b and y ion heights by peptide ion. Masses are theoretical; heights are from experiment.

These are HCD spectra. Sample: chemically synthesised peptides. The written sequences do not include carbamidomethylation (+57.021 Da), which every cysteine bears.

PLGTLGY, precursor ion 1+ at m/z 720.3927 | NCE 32
182.081 13 y1
211.144 48 b2
239.103 12 y2
268.166 59 b3
352.187 16 y3
369.213 100 b4
482.297 29 b5
510.256 8 y5
539.319 10 b6
623.340 7 y6

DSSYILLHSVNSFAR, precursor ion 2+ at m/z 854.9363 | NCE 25
175.119 4 y1
203.066 1 b2
246.156 2 y2
290.098 3 b3
393.224 2 y3
453.162 20 b4
459.233 6 y8²⁺
480.257 4 y4
515.775 5 y9²⁺
566.246 28 b5
572.317 16 y10²⁺
594.299 9 y5
628.859 15 y11²⁺
679.330 28 b6
693.368 11 y6
710.391 11 y12²⁺
753.907 12 y13²⁺
780.400 51 y7
792.414 13 b7
797.423 27 y14²⁺
917.459 100 y8
929.473 19 b8
1016.505 6 b9
1030.543 48 y9
1115.573 3 b10
1143.627 46 y10
1229.616 2 b11
1256.711 11 y11
1419.774 2 y12
1534.754 2 b14

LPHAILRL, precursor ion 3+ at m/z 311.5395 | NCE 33
288.203 12 y2
348.203 2 b3
361.737 46 y6²⁺
401.287 24 y3
410.264 3 y7²⁺
419.240 2 b4
514.371 30 y4
585.408 100 y5
722.467 24 y6

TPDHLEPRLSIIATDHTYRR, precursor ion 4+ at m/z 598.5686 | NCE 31
175.119 14 y1
199.108 6 b2
314.135 6 b3
366.699 61 y5²⁺
451.194 5 b4
473.741 2 b8²⁺
564.278 6 b5
566.985 100 y14³⁺
573.799 39 b10²⁺
599.648 23 b16³⁺
609.999 6 y15³⁺
623.339 3 y10²⁺
647.694 33 y16³⁺
666.855 5 y11²⁺
693.380 32 y17³⁺
723.397 5 y12²⁺
731.722 30 y18³⁺
732.390 21 y5
739.719 2 b19³⁺
764.073 11 y19³⁺
830.439 9 b15²⁺

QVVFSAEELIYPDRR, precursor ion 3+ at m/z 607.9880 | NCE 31
166.114 20 y2²⁺
175.119 18 y1
228.134 16 b2
327.203 6 b3
331.220 26 y2
353.685 3 y5²⁺
466.769 7 y7²⁺
531.291 10 y8²⁺
543.300 8 y4
595.812 9 y9²⁺
631.330 26 y10²⁺
632.340 7 b6
674.846 83 y11²⁺
706.363 4 y5
748.381 99 y12²⁺
797.915 100 y13²⁺
847.449 8 y14²⁺

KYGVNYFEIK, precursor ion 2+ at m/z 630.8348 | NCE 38
147.113 100 y1
260.197 68 y2
292.166 14 b2
349.187 8 b3
389.239 19 y3
448.255 11 b4
562.298 19 b5
699.371 14 y5
725.362 41 b6
813.414 22 y6
872.430 16 b7
912.483 5 y7
969.504 43 y8
1001.473 22 b8
1114.557 3 b9
1132.567 27 y9

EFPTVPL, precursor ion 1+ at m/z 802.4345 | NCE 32
229.155 100 y2
277.118 36 b2
328.223 10 y3
374.171 7 b3
475.219 11 b4
526.324 18 y5
574.287 19 b5

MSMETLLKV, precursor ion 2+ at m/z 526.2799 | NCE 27
118.086 5 y1
219.080 40 b2
246.181 30 y2
350.120 4 b3
359.265 10 y3
417.244 9 y7²⁺
460.760 2 y8²⁺
467.740 5 b8²⁺
472.349 7 y4
479.163 6 b4
573.397 22 y5
580.211 3 b5
693.295 9 b6
702.440 31 y6
806.379 10 b7
833.480 65 y7
920.512 100 y8
934.474 2 b8

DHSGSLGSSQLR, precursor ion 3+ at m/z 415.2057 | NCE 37
127.050 2 b2²⁺
175.119 41 y1
253.093 100 b2
288.203 31 y2
340.125 17 b3
397.147 19 b4
416.262 32 y3
484.179 52 b5
503.294 52 y4
590.326 31 y5
597.263 3 b6
647.347 49 y6
654.284 6 b7

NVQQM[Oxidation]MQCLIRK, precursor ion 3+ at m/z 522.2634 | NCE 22
214.119 16 b2
342.177 2 b3
474.760 1 y7²⁺
548.277 4 y8²⁺
612.307 18 y9²⁺
676.336 100 y10²⁺
689.413 1 y5
725.870 4 y11²⁺

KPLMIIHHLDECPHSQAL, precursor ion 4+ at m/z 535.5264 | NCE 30
132.102 79 y1
203.139 14 y2
226.155 8 b2
339.239 3 b3
400.230 2 b10³⁺
417.257 2 b7²⁺
443.245 2 b11³⁺
470.280 4 b4
485.786 16 b8²⁺
542.328 11 b9²⁺
555.289 1 y5
574.625 18 b14³⁺
583.364 3 b5
599.842 9 b10²⁺
603.636 43 b15³⁺
646.322 100 b16³⁺
652.341 3 y6
670.001 90 b17³⁺
671.001 17 y17³⁺
696.448 3 b6
744.379 6 b12²⁺
792.905 1 b13²⁺
833.507 14 b7
861.434 5 b14²⁺
904.950 9 b15²⁺

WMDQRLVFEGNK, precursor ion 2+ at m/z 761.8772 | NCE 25
147.113 19 y1
261.156 14 y2
318.127 7 b2
318.177 54 y3
433.154 11 b3
447.220 21 y4
545.804 100 y9²⁺
594.288 37 y5
603.317 21 y10²⁺
631.803 4 b10²⁺
668.838 14 y11²⁺
688.824 9 b11²⁺
693.357 7 y6
717.314 14 b5
806.441 6 y7
830.398 9 b6
929.466 56 b7
962.542 3 y8
1076.535 33 b8
1090.600 14 y9
1205.577 63 b9
1262.599 17 b10
1336.668 3 y11
1376.642 20 b11